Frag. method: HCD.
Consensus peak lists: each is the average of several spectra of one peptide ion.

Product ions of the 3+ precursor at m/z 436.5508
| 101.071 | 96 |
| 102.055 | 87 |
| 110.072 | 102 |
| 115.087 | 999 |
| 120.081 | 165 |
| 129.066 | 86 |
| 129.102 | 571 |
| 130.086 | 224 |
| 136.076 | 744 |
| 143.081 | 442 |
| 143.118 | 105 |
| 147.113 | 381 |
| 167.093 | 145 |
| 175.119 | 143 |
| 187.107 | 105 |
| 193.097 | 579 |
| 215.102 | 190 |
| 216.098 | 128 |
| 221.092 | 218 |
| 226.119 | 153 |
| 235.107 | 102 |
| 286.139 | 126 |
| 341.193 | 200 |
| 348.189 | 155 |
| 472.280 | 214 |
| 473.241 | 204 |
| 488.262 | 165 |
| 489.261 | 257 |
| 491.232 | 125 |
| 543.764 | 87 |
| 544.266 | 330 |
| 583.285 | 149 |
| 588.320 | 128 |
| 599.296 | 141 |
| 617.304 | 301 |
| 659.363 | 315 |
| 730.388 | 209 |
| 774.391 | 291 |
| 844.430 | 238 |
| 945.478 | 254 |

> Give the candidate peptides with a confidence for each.
AAGYTNIEFHKG [0.99]

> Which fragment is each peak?
341.19 y3, 488.26 y4, 617.30 y5, 730.39 y6, 844.43 y7, 945.48 y8, 473.24 y8++, 583.29 y10++, 143.08 b2, 187.11 y2-NH3, 599.30 y5-H2O, 115.09 a2, 101.07 internal AG-CO, 129.07 internal AG, 193.10 internal GY-CO, 216.10 internal TN, 221.09 internal GY, 102.06 Imm-E, 110.07 Imm-H, 120.08 Imm-F, 136.08 Imm-Y

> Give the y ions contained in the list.
y3, y4, y5, y6, y7, y8 and y10.